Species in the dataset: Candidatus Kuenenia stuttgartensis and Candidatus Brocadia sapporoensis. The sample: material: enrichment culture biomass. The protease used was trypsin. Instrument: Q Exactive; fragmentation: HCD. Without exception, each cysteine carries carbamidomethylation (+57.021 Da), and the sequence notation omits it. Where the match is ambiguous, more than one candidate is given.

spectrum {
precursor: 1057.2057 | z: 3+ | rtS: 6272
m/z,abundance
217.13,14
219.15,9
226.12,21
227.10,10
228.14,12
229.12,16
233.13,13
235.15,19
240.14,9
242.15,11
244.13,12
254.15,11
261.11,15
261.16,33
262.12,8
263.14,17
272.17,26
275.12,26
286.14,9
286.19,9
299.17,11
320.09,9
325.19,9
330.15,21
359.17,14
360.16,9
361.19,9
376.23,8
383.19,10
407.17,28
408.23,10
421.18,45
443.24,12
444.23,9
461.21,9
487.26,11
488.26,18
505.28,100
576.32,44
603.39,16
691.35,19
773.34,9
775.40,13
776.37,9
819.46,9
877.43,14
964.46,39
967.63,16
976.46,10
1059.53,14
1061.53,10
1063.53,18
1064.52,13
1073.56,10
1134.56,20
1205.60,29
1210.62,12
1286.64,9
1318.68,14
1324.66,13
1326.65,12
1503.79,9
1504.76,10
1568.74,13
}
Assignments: y4 = 505.28, y5 = 576.32, y8 = 964.46, y2 = 261.16, y11 = 1205.60, y10 = 1134.56, internal VY-28 = 235.15, y6 = 691.35, y9 = 1063.53, y4-17 = 488.26, internal VY = 263.14, internal VE = 229.12, b5 = 603.39, internal PFN = 359.17, y7 = 877.43, y12 = 1318.68, b11 = 1324.66, b10 = 1210.62, y2-17 = 244.13, internal QL = 242.15, internal GQL = 299.17, y3 = 408.23, b7 = 819.46, internal IVY = 376.23, internal FN = 262.12
Sequence: KIVYVESPYMNWGVGQLAAVSWDAPFNK, 99%
Modifications: none; Bond coverage: 15 of 27; Residues the ladder does not order: K1-V5, E6-S7, P8-M10, W12-Q16, N27-K28